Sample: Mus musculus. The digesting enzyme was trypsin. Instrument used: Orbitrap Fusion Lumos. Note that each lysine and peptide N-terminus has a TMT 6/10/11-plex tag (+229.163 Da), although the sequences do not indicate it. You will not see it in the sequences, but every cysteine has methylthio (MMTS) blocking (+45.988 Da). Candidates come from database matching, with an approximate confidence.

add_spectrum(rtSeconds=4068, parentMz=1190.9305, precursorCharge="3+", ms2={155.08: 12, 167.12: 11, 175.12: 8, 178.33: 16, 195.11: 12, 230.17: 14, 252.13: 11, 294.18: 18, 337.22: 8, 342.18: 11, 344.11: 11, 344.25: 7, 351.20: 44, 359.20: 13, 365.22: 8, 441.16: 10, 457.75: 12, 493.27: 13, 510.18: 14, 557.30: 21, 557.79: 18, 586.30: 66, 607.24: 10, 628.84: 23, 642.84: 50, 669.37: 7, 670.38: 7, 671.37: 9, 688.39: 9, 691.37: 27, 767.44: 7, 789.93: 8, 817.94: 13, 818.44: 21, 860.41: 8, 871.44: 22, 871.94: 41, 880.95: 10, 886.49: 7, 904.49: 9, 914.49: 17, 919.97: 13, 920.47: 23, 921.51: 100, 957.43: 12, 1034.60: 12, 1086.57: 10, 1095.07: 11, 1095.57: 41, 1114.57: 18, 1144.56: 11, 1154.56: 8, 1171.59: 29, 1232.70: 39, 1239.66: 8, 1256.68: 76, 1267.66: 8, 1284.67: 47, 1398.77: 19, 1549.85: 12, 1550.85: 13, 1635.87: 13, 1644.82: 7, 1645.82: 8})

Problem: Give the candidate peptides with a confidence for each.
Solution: RGSGTPEAEGLPPVGPPPCPS[Phospho]PTLPGPLPTPSR (prob. 0.98)

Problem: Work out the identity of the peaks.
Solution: 175.12 is y_1 +R, 359.20 is y_3 +PS, 557.30 is y_5 +PT, 670.38 is y_6 +L, 767.44 is y_7 +P, 921.51 is y_9 +PG, 1034.60 is y_10 +L, 1232.70 is y_12 +PT, 688.39 is b_5, 914.49 is b_7 +PE, 457.75 is b_7^2+, 493.27 is b_8^2+ +A, 1114.57 is b_9 +E, 557.79 is b_9^2+, 1171.59 is b_10 +G, 586.30 is b_10^2+, 1284.67 is b_11 +L, 642.84 is b_11^2+, 691.37 is b_12^2+ +P, 817.94 is b_15^2+ +PVG, 342.18 is y_3-17, 904.49 is y_9-17, 1398.77 is y_14-98, 1644.82 is y_16-98, 871.44 is y_17-98^2+, 919.97 is y_18-98^2+, 1095.07 is y_22-98^2+, 671.37 is b_5-17, 1154.56 is b_10-17, 1267.66 is b_11-17, 886.49 is a_7, 1086.57 is a_9, 1256.68 is a_11, 155.08 is int GP, 167.12 is int PP-28, 195.11 is int PP, 252.13 is int GPP, 294.18 is int PPV, 344.11 is int PPC, 351.20 is int PPVG, 365.22 is int GLPP, 441.16 is int PPPC, 230.17 is cleaved tag, 818.44 is b_15^2+ iso1, 871.94 is y_17-98^2+ iso1, 920.47 is y_18-98^2+ iso1, 1645.82 is y_16-98 iso1

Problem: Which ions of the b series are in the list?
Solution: b5, b7, b8, b9, b10, b11, b12 and b15.

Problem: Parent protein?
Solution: calcium/calmodulin-dependent protein kinase (Camk2b, Q5SVJ0), residues 502 to 534.

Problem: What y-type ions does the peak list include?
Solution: y1, y3, y5, y6, y7, y9, y10 and y12.